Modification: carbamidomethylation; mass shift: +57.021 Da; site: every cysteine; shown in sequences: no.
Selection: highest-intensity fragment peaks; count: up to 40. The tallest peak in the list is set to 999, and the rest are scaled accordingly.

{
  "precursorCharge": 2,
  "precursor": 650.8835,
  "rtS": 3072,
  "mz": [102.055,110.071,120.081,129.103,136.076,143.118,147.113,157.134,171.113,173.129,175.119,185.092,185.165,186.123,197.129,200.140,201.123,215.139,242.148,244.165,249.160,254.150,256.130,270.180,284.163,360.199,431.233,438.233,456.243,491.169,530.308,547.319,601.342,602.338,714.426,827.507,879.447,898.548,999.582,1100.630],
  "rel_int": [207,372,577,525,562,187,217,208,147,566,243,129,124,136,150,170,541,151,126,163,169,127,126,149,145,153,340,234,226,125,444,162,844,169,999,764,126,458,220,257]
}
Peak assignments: y_1 at 175.12; y_3 at 360.20; y_4 at 431.23; y_5 at 530.31; y_6 at 601.34; y_7 at 714.43; y_8 at 827.51; y_9 at 898.55; b_2 at 201.12; b_3-H2O at 284.16; b_5-H2O at 456.24; a_2 at 173.13; int AV-CO at 143.12; int AV at 171.11; int LT-H2O at 197.13; int LT at 215.14; int AVA at 242.15
Peptide call: SLTTALLAVAANR 99%
Chemical formula: C56H101N17O18
Monoisotopic mass: 1299.7510 Da
Precursor error: +1.1 ppm
Backbone bonds with an ion: 9 of 12
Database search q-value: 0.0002
Source protein: Iron-sulfur cluster carrier protein (ANACAC_00821, B0MB94)
Organism: Anaerostipes caccae
Observed mass: 1299.752 Da
Order taken from the database: S1-L2, A11-N12

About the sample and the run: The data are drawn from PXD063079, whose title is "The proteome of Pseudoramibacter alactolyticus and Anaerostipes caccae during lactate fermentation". The study's record names Anaerostipes caccae and Pseudoramibacter alactolyticus. Peptides were generated by digestion with trypsin. Spectra were recorded on Q Exactive using HCD fragmentation.